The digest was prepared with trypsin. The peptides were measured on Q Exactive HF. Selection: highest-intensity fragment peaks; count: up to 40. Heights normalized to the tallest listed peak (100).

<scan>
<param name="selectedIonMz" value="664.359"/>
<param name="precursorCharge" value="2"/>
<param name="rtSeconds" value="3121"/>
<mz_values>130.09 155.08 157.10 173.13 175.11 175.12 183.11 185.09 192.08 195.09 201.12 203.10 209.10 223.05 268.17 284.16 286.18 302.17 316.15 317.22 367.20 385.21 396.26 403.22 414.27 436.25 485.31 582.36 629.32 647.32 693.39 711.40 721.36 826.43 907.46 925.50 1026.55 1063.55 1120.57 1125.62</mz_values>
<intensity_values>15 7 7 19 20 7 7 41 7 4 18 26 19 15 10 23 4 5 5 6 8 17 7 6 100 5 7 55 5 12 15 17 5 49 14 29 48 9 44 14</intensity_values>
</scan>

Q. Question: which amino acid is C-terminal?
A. Lysine, K.

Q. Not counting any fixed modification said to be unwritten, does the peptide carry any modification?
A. No, there is none to report.

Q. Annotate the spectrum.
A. 317.22 -> y3 +GLK | 414.27 -> y4 +P | 485.31 -> y5 +A | 582.36 -> y6 +P | 711.40 -> y7 +E | 826.43 -> y8 +D | 925.50 -> y9 +V | 1026.55 -> y10 +T | 1125.62 -> y11 +V | 203.10 -> b2 +TT | 302.17 -> b3 +V | 403.22 -> b4 +T | 130.09 -> y1-17 | 396.26 -> y4-18 | 693.39 -> y7-18 | 185.09 -> b2-18 | 284.16 -> b3-18 | 385.21 -> b4-18 | 175.11 -> a2 | 155.08 -> int. PG | 173.13 -> int. TV-28 | 183.11 -> int. TV-18 | 201.12 -> int. TV | 268.17 -> int. PGL | 316.15 -> int. TVD | 436.25 -> int. PAPGL

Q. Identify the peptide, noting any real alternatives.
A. TTVTVDEPAPGLK
Reliability: 99%
Lower-ranked matches: none found
Probable second peptide in the scan: AHGGVSVFGGVGER, 2+, precursor 664.84. Ions: 175.12 -> y1 | 209.10 -> b2 | 721.36 -> y7 | 907.46 -> y9 | 1063.55 -> y11 | 1120.57 -> y12